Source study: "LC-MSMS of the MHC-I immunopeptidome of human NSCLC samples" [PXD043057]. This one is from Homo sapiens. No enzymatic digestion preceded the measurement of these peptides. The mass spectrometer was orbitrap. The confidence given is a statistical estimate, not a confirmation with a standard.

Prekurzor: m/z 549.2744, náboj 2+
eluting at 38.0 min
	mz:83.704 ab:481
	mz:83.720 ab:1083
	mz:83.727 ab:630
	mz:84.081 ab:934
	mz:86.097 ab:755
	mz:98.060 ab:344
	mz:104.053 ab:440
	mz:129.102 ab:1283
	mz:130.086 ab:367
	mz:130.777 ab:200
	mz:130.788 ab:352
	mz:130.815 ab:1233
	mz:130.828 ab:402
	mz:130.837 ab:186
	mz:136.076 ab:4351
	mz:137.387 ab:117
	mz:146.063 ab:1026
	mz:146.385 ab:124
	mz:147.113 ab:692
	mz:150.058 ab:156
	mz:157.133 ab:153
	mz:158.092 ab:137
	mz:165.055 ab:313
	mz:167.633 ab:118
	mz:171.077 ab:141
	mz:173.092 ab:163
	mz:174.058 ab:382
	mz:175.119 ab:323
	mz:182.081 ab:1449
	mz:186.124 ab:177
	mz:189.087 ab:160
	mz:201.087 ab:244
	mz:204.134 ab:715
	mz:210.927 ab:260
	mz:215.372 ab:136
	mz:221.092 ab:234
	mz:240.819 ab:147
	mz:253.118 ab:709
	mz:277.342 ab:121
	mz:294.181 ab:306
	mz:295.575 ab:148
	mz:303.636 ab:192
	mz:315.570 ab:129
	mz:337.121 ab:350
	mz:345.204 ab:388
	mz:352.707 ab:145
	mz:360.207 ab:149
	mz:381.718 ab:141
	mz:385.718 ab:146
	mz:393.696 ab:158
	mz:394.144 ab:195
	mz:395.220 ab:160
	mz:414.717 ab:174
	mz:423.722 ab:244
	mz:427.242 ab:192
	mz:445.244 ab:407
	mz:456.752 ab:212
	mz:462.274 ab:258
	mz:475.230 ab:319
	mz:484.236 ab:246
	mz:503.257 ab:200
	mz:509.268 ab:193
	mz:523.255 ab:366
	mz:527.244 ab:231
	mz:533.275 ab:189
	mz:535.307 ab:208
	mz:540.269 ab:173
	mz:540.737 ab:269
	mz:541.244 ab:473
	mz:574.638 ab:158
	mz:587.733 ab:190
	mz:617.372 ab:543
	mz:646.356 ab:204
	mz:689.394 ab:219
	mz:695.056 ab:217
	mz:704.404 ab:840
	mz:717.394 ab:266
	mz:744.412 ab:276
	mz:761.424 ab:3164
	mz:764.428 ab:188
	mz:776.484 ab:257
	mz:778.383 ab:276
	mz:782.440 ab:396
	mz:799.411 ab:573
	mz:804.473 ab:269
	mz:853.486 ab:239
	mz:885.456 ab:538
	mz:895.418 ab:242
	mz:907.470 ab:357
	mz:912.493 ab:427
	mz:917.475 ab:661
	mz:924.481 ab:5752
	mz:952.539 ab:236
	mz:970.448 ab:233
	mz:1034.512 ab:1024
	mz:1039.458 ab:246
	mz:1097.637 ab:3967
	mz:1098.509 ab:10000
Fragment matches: 147.113 y1, 204.134 y2, 617.372 y6, 704.404 y7, 352.707 y7^2+, 761.424 y8, 924.481 y9, 174.058 b1, 337.121 b2, 394.144 b3, 129.102 y1-H2O, 130.086 y1-NH3, 186.124 y2-H2O, 907.470 y9-NH3, 146.063 a1, 540.269 p-H2O^2+, 84.081 immonium K-NH3, 104.053 immonium M, 136.076 immonium Y
Call: (+42.01)-MYGSARSVGK
Conf.: confident
Modifications: acetylation on the N-terminus; Chemical formula: C46H76N14O15S; Monoisotopic mass: 1096.5335 Da; Precursor error: +0.7 ppm; Cleavages seen: 6 of 9; From protein: ELKS/Rab6-interacting/CAST family member 1 (ERC1, Q8IUD2); Species: Homo sapiens; Observed mass: 1096.534 Da